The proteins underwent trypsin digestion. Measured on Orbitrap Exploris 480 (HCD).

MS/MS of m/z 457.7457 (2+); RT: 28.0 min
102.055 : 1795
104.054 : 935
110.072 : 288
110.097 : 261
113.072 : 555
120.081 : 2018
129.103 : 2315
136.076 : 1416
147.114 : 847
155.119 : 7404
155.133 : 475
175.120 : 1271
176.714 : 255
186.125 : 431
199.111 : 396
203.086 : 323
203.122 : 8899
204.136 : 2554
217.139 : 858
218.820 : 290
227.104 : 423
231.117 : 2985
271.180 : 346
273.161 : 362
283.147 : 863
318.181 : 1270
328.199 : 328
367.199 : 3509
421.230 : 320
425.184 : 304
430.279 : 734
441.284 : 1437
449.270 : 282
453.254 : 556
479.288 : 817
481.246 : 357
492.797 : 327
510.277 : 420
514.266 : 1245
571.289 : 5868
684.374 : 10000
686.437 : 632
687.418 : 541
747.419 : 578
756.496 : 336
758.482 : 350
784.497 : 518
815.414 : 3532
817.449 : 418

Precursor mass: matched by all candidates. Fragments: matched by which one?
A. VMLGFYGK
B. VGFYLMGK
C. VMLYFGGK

Answer: A
b and y ions with a match: 8 for A, 3 for B and 6 for C.

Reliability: 0.99
Fragment assignments: 104.054 is M immonium | 120.081 is F immonium | 129.103 is y1-H2O | 136.076 is Y immonium | 147.114 is y1 | 186.125 is y2-H2O | 203.122 is a2 | 204.136 is y2 | 231.117 is b2 | 318.181 is int. LGF | 367.199 is y3 | 425.184 is int. GFYG | 481.246 is int. LGFY | 514.266 is y4 | 571.289 is y5 | 684.374 is y6 | 815.414 is y7